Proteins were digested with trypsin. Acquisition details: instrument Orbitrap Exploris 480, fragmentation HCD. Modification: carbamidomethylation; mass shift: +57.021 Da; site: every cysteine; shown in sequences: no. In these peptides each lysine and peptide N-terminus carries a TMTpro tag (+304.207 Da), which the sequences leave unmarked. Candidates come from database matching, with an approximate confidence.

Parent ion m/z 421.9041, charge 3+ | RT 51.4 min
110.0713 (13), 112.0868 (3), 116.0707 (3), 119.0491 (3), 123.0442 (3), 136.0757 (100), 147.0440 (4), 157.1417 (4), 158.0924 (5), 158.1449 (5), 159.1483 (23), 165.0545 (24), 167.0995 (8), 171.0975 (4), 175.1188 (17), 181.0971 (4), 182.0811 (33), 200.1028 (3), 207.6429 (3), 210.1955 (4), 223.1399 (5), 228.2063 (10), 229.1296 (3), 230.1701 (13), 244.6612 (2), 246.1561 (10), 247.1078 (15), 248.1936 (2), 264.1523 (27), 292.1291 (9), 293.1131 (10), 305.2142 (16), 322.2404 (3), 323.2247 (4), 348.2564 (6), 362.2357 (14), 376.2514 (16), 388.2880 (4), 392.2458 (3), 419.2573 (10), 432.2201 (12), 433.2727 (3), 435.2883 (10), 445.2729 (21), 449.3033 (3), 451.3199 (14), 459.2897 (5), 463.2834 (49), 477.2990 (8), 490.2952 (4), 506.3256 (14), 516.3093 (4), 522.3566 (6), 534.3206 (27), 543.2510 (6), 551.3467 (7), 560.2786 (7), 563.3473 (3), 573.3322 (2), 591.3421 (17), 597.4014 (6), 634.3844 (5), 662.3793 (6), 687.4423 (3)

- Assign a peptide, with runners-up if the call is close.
  - ATNLQGEAR (99%)

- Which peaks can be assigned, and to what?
  112.0868 imm(R-NH3) | 158.0924 y(1)-NH3 | 175.1188 y(1) | 229.1296 y(2)-NH3 | 246.1561 y(2) | 305.2142 intact tag | 348.2564 a(1) | 376.2514 b(1) | 432.2201 y(4) | 449.3033 a(2) | 459.2897 b(2)-H2O | 477.2990 b(2) | 543.2510 y(5)-NH3 | 560.2786 y(5) | 563.3473 a(3) | 573.3322 b(3)-H2O | 591.3421 b(3)

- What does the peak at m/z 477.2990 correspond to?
  m/z 477.2990 is identified as b(2), representing the first 2 residues (AT), charge 1+.

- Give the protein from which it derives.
  Myosin-binding protein C, cardiac-type (MYBPC3, Q14896), residues 1255 to 1263.

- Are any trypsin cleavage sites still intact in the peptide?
  No.